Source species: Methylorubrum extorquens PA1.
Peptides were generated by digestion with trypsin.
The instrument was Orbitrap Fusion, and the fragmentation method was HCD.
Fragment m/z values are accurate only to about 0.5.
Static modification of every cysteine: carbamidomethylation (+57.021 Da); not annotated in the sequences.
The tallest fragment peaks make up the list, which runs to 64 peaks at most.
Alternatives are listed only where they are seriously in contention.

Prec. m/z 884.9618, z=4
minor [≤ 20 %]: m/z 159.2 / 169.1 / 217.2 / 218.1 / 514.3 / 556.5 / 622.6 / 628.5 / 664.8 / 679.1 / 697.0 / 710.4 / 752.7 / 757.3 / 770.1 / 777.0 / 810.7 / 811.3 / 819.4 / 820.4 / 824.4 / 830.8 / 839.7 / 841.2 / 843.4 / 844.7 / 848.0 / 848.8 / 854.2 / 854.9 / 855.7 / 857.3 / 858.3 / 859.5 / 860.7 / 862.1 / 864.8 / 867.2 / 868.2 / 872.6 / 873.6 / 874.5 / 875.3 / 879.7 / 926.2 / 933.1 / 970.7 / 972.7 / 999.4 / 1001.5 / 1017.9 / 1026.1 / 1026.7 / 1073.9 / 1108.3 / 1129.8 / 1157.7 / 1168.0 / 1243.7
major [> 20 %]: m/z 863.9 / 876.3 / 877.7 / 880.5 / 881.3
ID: DKLVSSEVRPAVENILNEGLSTWLEENPAQAK
How sure: 90%
Mods: none | Matched intensity: 38% | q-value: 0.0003 | From protein: DNA gyrase subunit B (gyrB, A0A2N9ARK0) | Protein positions: 350-381 | Residues whose order the peaks leave open: D1-P10, A11-I15, E18-G19, L20-W23, L24-E25, P28-K32
Peak annotations: precursor-18^4 = 880.5 | b16^2 = 876.3 | y9 = 999.4 | b19^2 = 1026.1 | b15^2 = 819.4 | b16-18^2 = 867.2 | Imm-W = 159.2 | b22-18^2 or b22-17^2 = 1168.0 | y5 = 514.3 | b17^3 = 622.6 | y7 = 757.3 | b17^2 = 933.1 | b10^2 = 556.5 | y6 = 628.5